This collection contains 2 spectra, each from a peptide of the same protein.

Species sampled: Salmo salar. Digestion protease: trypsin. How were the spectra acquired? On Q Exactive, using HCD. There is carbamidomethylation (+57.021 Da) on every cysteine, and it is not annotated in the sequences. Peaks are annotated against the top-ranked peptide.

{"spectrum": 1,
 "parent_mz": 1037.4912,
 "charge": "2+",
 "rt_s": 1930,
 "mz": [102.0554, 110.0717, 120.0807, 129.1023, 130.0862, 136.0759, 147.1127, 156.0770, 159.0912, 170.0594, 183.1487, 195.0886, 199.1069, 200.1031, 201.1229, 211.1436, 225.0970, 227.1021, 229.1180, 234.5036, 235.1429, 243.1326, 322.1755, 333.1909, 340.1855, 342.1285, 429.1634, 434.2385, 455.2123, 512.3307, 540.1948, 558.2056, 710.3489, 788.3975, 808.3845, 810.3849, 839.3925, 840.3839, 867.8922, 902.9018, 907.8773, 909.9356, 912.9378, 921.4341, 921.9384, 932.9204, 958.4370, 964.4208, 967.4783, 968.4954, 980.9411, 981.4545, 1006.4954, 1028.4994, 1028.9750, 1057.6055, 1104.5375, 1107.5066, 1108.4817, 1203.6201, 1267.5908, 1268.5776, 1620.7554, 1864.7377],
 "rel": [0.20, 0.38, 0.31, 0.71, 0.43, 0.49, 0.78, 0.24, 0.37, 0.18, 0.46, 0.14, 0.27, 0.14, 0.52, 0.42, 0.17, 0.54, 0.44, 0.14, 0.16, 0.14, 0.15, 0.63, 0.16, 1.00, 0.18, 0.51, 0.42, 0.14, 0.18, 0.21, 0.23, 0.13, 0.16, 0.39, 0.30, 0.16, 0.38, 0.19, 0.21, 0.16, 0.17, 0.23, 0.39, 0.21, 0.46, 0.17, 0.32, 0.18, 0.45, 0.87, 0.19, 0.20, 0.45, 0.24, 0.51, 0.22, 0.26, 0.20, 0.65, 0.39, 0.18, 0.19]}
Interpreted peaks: {"y1": 147.11, "y2": 333.19, "y3": 434.24, "y5": 710.35, "y6": 839.39, "y7": 967.48, "y8": 1104.54, "y9": 1203.62, "y13++": 810.38, "y14++": 867.89, "y16++": 980.94, "b2": 211.14, "b3": 340.19, "b4": 455.21, "b10": 1107.51, "b16++": 964.42, "y1-H2O": 129.10, "y1-NH3": 130.09, "b3-H2O": 322.18, "a2": 183.15, "p-H2O++": 1028.50, "p-NH3++": 1028.98, "int PE-CO": 199.11, "int EV-CO": 201.12, "int PE": 227.10, "int EV": 229.12, "int PED": 342.13, "int PEDS": 429.16, "int PEDSE": 558.21, "imm(E)": 102.06, "imm(H)": 110.07, "imm(F)": 120.08, "imm(W)": 159.09}
Peptide call: LPEDSEAEVHKEFETWK
Est. probability: 99%

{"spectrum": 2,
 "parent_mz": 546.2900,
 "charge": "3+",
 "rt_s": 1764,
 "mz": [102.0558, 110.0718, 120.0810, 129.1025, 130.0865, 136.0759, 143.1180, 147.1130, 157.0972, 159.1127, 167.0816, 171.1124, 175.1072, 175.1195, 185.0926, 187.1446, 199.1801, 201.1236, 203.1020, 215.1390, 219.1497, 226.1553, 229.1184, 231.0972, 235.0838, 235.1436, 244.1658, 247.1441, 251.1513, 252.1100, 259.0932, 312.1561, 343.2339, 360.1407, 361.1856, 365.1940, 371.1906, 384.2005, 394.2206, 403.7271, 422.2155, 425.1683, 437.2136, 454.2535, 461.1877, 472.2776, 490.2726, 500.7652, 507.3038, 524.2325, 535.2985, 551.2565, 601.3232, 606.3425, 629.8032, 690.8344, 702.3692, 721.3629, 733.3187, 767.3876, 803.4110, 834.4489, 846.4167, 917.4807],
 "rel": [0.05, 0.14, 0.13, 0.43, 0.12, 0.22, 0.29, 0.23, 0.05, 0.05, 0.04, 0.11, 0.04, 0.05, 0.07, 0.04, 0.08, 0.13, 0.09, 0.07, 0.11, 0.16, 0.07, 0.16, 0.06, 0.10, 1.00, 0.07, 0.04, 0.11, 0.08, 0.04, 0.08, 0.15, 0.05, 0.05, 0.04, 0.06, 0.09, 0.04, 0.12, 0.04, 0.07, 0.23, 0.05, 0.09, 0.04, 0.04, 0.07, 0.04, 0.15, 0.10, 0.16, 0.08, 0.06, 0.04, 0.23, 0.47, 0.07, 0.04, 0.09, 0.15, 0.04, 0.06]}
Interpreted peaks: {"y1": 147.11, "y2": 244.17, "y3": 343.23, "y4": 472.28, "y5": 601.32, "y6": 702.37, "y7": 803.41, "b2": 171.11, "b4": 422.22, "b5": 535.30, "b6": 606.34, "b7": 721.36, "b7++": 361.19, "b8": 834.45, "y1-H2O": 129.10, "y1-NH3": 130.09, "y2-H2O": 226.16, "b9-H2O": 917.48, "a2": 143.12, "a4": 394.22, "a5": 507.30, "int TT-CO": 175.11, "int TT-H2O": 185.09, "int LT-CO": 187.14, "int DL-CO": 201.12, "int TT": 203.10, "int LT": 215.14, "int DL": 229.12, "int TE": 231.10, "int HL": 251.15, "int NH": 252.11, "int EE": 259.09, "int TEE": 360.14, "int NHL": 365.19, "int HLAD": 437.21, "int TTEE": 461.19, "imm(E)": 102.06, "imm(H)": 110.07}
Peptide call: AVNHLADLTTEEVPK
Est. probability: 99%

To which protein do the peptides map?
Cystein proteinase inhibitor protein salarin (salarin, Q70SU8).

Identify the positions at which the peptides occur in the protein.
LPEDSEAEVHKEFETWK (22-38), AVNHLADLTTEEVPK (82-96).

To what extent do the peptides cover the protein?
Coverage: 32 of 342 residues, 9%.